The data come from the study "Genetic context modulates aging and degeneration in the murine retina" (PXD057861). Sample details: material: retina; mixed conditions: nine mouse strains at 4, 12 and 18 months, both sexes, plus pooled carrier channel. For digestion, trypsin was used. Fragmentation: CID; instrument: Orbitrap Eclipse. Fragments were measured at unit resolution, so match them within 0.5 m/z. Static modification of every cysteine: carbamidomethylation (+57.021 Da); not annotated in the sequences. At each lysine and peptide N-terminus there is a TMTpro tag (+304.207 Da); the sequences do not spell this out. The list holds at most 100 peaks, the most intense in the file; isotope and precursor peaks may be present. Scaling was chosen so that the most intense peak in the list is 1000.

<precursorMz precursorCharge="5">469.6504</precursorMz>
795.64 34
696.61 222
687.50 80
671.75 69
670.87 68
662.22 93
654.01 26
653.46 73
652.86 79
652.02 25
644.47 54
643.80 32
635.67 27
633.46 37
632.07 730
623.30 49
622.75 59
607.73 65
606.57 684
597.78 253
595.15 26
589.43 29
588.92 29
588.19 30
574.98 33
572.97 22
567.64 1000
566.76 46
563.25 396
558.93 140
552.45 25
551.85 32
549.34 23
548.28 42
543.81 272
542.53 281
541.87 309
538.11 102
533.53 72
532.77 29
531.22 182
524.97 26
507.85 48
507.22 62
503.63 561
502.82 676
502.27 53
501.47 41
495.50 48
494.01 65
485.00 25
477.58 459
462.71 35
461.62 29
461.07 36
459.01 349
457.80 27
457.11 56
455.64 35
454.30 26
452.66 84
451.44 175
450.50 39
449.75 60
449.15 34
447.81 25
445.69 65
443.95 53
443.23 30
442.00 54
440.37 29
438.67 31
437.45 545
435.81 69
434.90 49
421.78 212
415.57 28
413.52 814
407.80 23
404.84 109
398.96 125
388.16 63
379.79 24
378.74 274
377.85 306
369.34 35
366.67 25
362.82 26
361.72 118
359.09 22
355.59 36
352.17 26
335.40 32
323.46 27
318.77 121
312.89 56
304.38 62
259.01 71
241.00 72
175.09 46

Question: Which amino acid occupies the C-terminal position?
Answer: That is arginine (R).

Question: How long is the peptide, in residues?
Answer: A total of 14 residues.

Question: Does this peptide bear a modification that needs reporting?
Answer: None.

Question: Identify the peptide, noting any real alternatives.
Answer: RPAEDMEEEQAFKR, probability 99%

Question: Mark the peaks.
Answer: 567.64: b7(2+), 413.52: y4(2+), 632.07: b8(2+), 606.57: y7(2+), 502.82: b6(2+), 437.45: b5(2+), 477.58: y5(2+), 541.87: y6(2+), 377.85: y3(2+), 696.61: b9(2+), 404.84: y7(3+), 687.50: b9-H2O(2+), 175.09: y1